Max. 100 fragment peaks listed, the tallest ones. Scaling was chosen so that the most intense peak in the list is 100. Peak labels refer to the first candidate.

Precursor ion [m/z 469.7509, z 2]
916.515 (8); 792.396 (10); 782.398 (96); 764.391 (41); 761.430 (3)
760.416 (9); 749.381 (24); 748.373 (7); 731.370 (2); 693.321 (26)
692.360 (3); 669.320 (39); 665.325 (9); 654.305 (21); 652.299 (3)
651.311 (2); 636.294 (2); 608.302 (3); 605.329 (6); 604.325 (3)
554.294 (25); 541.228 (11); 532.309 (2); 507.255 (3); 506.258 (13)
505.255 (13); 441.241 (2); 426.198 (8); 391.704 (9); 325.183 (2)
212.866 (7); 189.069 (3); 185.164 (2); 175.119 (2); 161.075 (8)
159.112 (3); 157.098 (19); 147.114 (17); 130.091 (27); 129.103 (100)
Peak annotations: y1 +K = 147.114 | y5 = 532.309 | y6 +D[Cation:Na] = 669.320 | y7 +L = 782.398 | y7++ = 391.704 | y8++ +V = 441.241 | b2 +GV = 157.098 | b6 = 636.294 | b7 +G = 693.321 | b8 +V = 792.396 | y6-H2O = 651.311 | y6-NH3 = 652.299 | y7-H2O = 764.391 | a2 = 129.103 | a6 = 608.302 | a7 = 665.325
Top hit: GVLDTQGVK plus a sodium ion in place of a proton (+21.982 Da), site not determined
Probability correct: 0.90
Protein match: Small ribosomal subunit protein uS12 (rpsL, Q57CQ3)
Taxon: Brucella abortus

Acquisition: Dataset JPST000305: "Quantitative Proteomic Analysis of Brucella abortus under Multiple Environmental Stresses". The analysed material came from Brucella abortus. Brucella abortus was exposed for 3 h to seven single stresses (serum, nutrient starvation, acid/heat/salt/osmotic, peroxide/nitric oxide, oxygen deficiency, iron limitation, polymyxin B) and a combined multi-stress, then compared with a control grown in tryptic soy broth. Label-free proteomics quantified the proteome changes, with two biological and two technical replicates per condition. Sample conditions: strain: 104-M; material: cells. Digestion of the proteins employed trypsin. The spectra were recorded on Q Exactive.